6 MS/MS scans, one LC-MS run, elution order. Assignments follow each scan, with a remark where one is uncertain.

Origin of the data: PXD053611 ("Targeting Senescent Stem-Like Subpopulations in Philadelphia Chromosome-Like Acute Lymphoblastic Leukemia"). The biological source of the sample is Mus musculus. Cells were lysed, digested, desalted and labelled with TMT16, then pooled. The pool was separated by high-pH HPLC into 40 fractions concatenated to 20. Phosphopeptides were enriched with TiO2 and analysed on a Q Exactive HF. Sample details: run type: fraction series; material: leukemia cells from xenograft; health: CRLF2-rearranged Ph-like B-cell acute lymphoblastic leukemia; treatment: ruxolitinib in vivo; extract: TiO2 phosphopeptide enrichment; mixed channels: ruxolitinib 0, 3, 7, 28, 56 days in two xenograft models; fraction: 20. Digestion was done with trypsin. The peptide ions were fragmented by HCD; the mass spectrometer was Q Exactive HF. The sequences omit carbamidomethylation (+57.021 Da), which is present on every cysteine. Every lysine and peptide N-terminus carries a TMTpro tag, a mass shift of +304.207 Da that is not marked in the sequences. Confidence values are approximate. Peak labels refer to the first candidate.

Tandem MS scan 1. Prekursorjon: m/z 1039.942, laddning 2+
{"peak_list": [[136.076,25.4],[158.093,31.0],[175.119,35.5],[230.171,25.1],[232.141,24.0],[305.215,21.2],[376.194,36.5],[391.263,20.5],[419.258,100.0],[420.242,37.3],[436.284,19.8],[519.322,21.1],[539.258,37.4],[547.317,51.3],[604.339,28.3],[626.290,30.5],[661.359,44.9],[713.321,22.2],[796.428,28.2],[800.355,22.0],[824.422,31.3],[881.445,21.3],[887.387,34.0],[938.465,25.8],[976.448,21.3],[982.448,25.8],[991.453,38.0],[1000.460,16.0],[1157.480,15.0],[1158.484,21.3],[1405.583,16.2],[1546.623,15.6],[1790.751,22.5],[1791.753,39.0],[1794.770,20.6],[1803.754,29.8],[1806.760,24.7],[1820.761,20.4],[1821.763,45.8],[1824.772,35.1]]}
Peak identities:
175.119	y1+ +R
232.141	y2+ +G
376.194	y4+ +GS
539.258	y5+ +Y
626.290	y6+ +S
713.321	y7+ +S
800.355	y8+ +S
887.387	y9+ +S
419.258	b1+ +N
547.317	b2+ +Q
604.339	b3+ +G
661.359	b4+ +G
824.422	b5+ +Y
881.445	b6+ +G
938.465	b7+ +G
158.093	y1-NH3+
1157.480	y13-H3PO4+
391.263	a1+
519.322	a2+
796.428	a5+
136.076	Imm-Y
305.215	tag ion
1158.484	y13-H3PO4+ M+1
Peptide call: NQGGYGGSS(ph)SSSSYGSGR (leaning); alternatively NQGGYGGS(ph)SSSSSYGSGR (doubtful)
Localization is not certain.

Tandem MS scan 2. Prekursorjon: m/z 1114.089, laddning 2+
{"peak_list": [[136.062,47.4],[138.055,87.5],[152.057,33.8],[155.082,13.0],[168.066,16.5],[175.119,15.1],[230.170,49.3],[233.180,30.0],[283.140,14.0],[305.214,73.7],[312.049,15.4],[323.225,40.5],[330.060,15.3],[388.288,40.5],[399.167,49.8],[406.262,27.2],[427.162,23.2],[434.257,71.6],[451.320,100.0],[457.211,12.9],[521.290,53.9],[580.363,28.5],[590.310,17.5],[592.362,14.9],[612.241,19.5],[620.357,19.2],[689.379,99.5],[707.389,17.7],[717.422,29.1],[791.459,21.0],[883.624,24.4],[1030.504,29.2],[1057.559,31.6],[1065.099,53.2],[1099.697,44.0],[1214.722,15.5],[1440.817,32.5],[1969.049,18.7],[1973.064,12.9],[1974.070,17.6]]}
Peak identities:
451.320	y1+ +K
883.624	y2+ +K
1099.697	y4+ +SE
1214.722	y5+ +D
1440.817	y7+ +PE
434.257	b1+ +E
521.290	b2+ +S
620.357	b3+ +V
689.379	b4-H3PO4+
1030.504	b7-H3PO4+
406.262	a1+
592.362	a3+
1065.099	parent-H3PO4++
305.214	tag ion
Peptide call: ESVS(ph)PEDSEKK (confident)
Elemental formula: C74[13C]21H159N16[15N]6O35P
Cleavages seen: 8 of 10
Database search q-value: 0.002

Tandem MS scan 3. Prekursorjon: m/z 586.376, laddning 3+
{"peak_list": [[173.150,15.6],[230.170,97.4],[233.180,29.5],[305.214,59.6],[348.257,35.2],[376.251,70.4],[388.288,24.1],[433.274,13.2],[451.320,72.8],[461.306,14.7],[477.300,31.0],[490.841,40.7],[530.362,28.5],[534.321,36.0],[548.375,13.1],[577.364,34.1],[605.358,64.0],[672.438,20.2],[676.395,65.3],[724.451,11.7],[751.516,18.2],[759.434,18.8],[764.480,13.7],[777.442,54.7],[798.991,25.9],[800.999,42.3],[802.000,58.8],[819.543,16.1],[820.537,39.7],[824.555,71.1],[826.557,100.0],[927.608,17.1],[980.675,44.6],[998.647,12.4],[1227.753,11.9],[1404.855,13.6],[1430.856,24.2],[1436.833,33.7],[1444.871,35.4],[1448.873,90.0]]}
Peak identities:
451.320	y1+ +K
980.675	y3+ +PK
490.841	y3++
376.251	b1+ +A
477.300	b2+ +T
534.321	b3+ +G
605.358	b4+ +A
676.395	b5+ +A
777.442	b6+ +T
759.434	b6-H2O+
348.257	a1+
577.364	a4+
305.214	tag ion
Peptide call: ATGAATPKK (confident)
Elemental formula: C60[13C]21H140N14[15N]6O21
Cleavages seen: 7 of 8
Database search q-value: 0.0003

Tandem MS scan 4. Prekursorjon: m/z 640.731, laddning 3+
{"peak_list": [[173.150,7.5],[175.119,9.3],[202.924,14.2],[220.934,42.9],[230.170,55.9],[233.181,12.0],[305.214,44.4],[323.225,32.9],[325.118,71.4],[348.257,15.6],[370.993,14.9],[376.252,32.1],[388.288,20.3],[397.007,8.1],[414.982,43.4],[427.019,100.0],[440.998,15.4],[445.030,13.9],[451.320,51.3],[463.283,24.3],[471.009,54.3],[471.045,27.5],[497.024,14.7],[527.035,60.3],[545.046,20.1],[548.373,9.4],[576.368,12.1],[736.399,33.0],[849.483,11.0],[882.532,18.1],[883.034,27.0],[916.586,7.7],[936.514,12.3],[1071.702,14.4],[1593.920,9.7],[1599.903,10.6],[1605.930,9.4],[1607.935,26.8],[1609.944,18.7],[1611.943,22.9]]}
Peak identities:
451.320	y1+ +K
1071.702	y4+ +STK
376.252	b1+ +A
463.283	b2+ +S
576.368	b3+ +L
736.399	b4+ +C
849.483	b5+ +I
936.514	b6+ +S
348.257	a1+
548.373	a3+
305.214	tag ion
Peptide call: ASLCISTKK (confident)
Elemental formula: C66[13C]21H153N15[15N]6O23S
Cleavages seen: 7 of 8
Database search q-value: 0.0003

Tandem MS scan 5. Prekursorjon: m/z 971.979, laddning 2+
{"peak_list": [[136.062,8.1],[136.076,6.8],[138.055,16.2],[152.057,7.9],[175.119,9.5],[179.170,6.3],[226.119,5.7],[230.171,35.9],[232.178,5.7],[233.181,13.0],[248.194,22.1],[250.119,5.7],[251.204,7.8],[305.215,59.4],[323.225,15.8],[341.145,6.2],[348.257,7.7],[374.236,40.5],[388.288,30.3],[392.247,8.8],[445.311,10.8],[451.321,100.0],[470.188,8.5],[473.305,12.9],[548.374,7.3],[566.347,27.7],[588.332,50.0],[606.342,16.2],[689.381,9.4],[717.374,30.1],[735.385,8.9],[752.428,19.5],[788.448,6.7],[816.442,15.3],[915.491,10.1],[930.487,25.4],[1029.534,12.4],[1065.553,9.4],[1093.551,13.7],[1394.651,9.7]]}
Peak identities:
451.321	y1+ +K
566.347	y2+ +D
752.428	y3+ +W
915.491	y4+ +Y
1029.534	y5+ +N
473.305	b2-H3PO4+
588.332	b3-H3PO4+
717.374	b4-H3PO4+
816.442	b5-H3PO4+
930.487	b6-H3PO4+
1093.551	b7-H3PO4+
1394.651	b9-H3PO4+
136.076	Imm-Y
305.215	tag ion
Peptide call: S(ph)VDEVNYWDK (confident)
Elemental formula: C72[13C]14H130N15[15N]4O29P
Cleavages seen: 5 of 9

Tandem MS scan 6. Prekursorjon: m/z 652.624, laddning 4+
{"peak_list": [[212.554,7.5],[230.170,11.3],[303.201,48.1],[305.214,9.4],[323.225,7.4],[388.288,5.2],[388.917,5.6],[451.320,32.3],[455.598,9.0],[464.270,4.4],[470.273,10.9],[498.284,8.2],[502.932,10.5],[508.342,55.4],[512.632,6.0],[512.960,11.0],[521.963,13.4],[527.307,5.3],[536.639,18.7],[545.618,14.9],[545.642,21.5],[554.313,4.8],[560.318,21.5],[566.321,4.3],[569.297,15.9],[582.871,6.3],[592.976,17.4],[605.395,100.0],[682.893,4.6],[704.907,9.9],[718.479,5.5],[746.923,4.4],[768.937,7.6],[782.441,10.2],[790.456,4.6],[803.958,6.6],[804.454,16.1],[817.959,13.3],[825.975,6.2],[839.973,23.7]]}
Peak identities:
451.320	y1+ +K
508.342	y2+ +G
605.395	y3+ +P
303.201	y3++
718.479	y4+ +L
502.932	b7+++
545.618	b8+++ +Q
569.297	b9+++ +A
592.976	b10+++ +A
582.871	b5-H3PO4++
704.907	b7-H3PO4++
768.937	b8-H3PO4++
804.454	b9-H3PO4++
839.973	b10-H3PO4++
305.214	tag ion
Peptide call: TRKTS(ph)EDQAAILPGK (tentative); alternatively T(ph)RKTSEDQAAILPGK (doubtful); alternatively TRKT(ph)SEDQAAILPGK (doubtful)
Localization is not certain.